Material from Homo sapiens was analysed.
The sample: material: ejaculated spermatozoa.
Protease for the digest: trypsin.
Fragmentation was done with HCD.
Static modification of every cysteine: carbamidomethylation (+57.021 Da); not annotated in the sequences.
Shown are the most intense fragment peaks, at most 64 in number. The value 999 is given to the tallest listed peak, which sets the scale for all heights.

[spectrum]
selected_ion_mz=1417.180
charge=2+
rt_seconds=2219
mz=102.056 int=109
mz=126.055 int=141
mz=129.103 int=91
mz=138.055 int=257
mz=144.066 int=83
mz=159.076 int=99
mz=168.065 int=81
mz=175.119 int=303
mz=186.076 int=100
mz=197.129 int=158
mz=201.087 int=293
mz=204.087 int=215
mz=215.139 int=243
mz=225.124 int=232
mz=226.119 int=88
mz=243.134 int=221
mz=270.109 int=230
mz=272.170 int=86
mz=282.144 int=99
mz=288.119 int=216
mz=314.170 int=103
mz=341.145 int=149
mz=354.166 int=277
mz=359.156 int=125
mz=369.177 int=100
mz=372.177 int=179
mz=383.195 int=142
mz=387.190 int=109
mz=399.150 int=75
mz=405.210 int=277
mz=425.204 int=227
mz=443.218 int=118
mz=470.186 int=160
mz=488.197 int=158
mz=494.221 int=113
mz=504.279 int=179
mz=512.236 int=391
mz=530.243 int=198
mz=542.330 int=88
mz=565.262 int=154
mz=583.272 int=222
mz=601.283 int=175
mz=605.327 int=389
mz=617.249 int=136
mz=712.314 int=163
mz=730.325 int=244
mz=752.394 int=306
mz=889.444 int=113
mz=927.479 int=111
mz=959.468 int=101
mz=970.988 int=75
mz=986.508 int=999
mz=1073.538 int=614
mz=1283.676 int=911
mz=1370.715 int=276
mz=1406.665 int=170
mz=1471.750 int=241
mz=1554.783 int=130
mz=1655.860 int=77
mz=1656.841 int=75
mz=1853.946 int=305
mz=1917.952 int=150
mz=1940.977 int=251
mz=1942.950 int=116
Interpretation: EIEASAEVSPTTM(ox)TSPISPHFTVTER
Match confidence: near certain
Lower-ranked matches: none in contention
PTMs: oxidation on M13
Molecular formula: C121H193N31O45S
Matched intensity: 75%
Bond coverage: 17 of 25
Order not fixed by the main ion series: E1-I2, V8-S9, P10-M13, P16-I17, P19-H20, T24-E25
Interpreted peaks:
102.056 → a(1)
159.076 → int. AS
175.119 → y(1)
201.087 → int. EA
215.139 → a(2)
225.124 → b(2)-H2O
243.134 → b(2)
270.109 → int. EAS-H2O
288.119 → int. EAS
314.170 → int. IEA
354.166 → b(3)-H2O
359.156 → int. EASA
372.177 → b(3)
387.190 → int. SAEV
405.210 → y(3)
425.204 → b(4)-H2O
443.218 → b(4)
504.279 → y(4)
512.236 → b(5)-H2O
530.243 → b(5)
583.272 → b(6)-H2O
601.283 → b(6)
605.327 → y(5)
712.314 → b(7)-H2O
730.325 → b(7)
752.394 → y(6)
927.479 → y(17)-CH4SO 2+
959.468 → y(17) 2+
986.508 → y(8)
1073.538 → y(9)
1283.676 → y(11)
1370.715 → y(12)
1471.750 → y(13)
1554.783 → y(14)-CH4SO
1853.946 → y(17)-CH4SO
1917.952 → y(17)
1940.977 → y(18)-CH4SO